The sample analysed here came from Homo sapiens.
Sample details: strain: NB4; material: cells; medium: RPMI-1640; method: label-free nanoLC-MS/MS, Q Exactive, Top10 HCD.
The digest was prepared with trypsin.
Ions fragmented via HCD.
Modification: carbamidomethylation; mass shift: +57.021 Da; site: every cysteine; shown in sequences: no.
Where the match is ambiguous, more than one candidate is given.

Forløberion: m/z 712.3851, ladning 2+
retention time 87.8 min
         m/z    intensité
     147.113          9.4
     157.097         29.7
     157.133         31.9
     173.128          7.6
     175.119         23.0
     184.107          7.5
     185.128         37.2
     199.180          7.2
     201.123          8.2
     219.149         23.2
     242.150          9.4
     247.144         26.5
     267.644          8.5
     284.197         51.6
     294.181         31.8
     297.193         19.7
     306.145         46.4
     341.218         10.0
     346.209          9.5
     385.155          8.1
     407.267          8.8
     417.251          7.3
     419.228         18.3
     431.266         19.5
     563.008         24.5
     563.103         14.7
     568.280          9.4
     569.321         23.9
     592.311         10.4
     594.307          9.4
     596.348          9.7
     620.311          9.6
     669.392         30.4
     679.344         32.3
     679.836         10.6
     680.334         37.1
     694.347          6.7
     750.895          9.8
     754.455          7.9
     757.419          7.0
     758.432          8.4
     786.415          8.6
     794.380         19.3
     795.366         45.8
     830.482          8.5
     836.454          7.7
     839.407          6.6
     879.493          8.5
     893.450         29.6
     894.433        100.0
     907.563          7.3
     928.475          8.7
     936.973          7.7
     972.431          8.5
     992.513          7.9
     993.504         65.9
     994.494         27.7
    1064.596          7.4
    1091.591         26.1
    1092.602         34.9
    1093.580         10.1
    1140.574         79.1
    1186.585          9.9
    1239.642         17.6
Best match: AIVFVVDSAAFQ[Deamidated]R (prob. 0.99)
Calculated mass: 1422.7507 Da | Share of listed intensity explained: 45% | Backbone bonds with an ion: 7 of 12 | Protein match: Signal recognition particle receptor subunit beta (SRPRB, Q9Y5M8) | Protein positions: 138-150 | Organism: Homo sapiens | Observed mass: 1422.756 Da | Order not fixed by the main ion series: A1-I2, S8-Q12
Peak identities: 157.133 is a2, 175.119 is y1, 185.128 is b2, 219.149 is int(VF-CO), 247.144 is int(VF), 284.197 is b3, 431.266 is b4, 620.311 is y11^2, 680.334 is y6, 795.366 is y7, 894.433 is y8, 993.504 is y9, 1140.574 is y10, 1239.642 is y11